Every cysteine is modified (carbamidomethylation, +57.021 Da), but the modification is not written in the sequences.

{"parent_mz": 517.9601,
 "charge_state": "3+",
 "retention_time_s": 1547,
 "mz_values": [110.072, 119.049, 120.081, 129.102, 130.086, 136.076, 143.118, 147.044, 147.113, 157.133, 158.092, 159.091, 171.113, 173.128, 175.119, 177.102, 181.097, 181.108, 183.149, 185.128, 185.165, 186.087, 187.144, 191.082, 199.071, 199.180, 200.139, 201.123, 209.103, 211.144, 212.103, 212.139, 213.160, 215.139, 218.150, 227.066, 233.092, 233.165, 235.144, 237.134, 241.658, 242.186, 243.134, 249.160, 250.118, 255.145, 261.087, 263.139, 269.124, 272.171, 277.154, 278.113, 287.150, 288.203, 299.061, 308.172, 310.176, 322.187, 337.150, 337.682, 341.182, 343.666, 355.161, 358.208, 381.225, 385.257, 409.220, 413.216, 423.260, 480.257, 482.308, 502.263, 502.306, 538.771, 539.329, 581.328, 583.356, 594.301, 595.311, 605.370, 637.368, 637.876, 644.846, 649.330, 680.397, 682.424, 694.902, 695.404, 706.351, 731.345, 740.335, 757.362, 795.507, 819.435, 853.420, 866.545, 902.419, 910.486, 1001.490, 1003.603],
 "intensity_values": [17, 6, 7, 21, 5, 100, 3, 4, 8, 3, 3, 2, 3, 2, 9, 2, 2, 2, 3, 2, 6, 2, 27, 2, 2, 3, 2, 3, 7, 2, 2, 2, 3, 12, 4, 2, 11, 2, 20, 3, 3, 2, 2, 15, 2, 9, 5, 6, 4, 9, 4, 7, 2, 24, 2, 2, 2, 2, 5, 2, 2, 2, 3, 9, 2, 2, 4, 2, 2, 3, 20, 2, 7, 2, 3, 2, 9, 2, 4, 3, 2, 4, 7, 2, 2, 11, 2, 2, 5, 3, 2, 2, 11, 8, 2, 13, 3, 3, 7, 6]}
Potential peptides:
- YNATVHAIVTPLPR [99%]
Mods: none | Chemical formula: C71H114N20O19 | Theoretical neutral mass: 1550.8569 Da | Mass error: +1.0 ppm | Share of listed intensity explained: 50% | Cleavages seen: 11 of 13 | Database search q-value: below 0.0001 | Source protein: Outer membrane protein assembly factor BamA (yaeT, B6EK49) | Order not fixed by the main ion series: A3-V5
Fragment ions: 110.072 (immonium H), 136.076 (immonium Y), 157.133 (int. AI-CO), 158.092 (y1-NH3), 173.128 (int. TV-CO), 175.119 (y1), 181.108 (int. HA-CO), 183.149 (int. PL-CO), 185.128 (int. AI), 185.165 (int. IV-CO), 186.087 (int. NA), 201.123 (int. TV), 209.103 (int. HA), 211.144 (int. PL), 213.160 (int. IV), 237.134 (int. VH), 241.658 (y4^2+), 250.118 (a2), 255.145 (y2-NH3), 261.087 (b2-NH3), 272.171 (y2), 278.113 (b2), 308.172 (int. VHA), 322.187 (int. HAI), 343.666 (b6^2+), 385.257 (y3), 409.220 (int. ATVH), 482.308 (y4), 502.306 (y9^2+), 583.356 (y5), 637.876 (y12^2+), 682.424 (y6), 694.902 (y13^2+), 695.404 (y13^2+ isotope), 740.335 (b7-NH3), 757.362 (b7), 795.507 (y7), 853.420 (b8-NH3), 866.545 (y8), 1003.603 (y9)

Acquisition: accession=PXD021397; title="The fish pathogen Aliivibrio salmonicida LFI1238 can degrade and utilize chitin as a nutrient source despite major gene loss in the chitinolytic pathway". Sample origin: Aliivibrio salmonicida LFI1238. Conditions of this sample: strain: LFI1238; medium: minimal medium with 1% beta-chitin as sole carbon source; time: mid-exponential phase. The proteins underwent trypsin digestion. Fragmentation by HCD; spectra measured on Q Exactive.